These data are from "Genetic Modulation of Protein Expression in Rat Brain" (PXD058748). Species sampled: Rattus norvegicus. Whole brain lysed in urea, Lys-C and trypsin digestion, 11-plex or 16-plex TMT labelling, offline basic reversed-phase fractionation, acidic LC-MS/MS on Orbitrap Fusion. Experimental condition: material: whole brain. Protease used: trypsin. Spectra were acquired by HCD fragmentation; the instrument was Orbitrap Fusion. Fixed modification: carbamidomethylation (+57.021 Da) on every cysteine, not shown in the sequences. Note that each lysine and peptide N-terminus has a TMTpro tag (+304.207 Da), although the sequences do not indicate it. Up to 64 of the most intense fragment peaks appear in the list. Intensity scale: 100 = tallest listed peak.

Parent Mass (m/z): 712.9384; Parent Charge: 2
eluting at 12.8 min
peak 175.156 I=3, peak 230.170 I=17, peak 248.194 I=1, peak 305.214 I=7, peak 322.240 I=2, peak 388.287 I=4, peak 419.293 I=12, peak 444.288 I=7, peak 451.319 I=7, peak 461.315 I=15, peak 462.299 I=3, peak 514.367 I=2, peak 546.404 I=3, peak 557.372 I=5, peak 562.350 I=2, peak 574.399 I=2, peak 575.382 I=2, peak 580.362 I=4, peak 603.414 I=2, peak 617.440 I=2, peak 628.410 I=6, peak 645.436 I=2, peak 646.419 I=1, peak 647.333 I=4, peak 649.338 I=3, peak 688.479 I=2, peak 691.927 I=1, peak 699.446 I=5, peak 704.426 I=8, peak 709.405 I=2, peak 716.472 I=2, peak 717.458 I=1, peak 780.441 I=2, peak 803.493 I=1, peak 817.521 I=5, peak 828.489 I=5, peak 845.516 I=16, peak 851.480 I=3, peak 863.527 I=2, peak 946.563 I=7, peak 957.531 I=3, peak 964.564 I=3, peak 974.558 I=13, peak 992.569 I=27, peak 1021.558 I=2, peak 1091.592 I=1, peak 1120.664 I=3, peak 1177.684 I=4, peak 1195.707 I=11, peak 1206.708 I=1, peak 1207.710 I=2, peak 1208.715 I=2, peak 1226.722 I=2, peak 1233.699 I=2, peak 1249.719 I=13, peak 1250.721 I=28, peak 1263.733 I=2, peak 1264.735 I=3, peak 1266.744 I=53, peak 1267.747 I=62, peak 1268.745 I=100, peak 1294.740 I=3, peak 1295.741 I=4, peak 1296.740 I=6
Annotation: 451.319: y1+, 580.362: y2+, 709.405: y3+, 780.441: y4+, 851.480: y5+, 964.564: y6+, 461.315: b1+, 574.399: b2+, 645.436: b3+, 716.472: b4+, 845.516: b5+, 974.558: b6+, 562.350: y2-H2O+, 557.372: b2-NH3+, 628.410: b3-NH3+, 699.446: b4-NH3+, 828.489: b5-NH3+, 957.531: b6-NH3+, 546.404: a2+, 617.440: a3+, 688.479: a4+, 817.521: a5+, 946.563: a6+, 704.426: parent-NH3++, 305.214: cleaved tag
Likeliest peptide: RIAAEEK [weak] / RLAAEEK [weak]
I/L variants: identical fragment masses.
Neutral mass: 1423.862 Da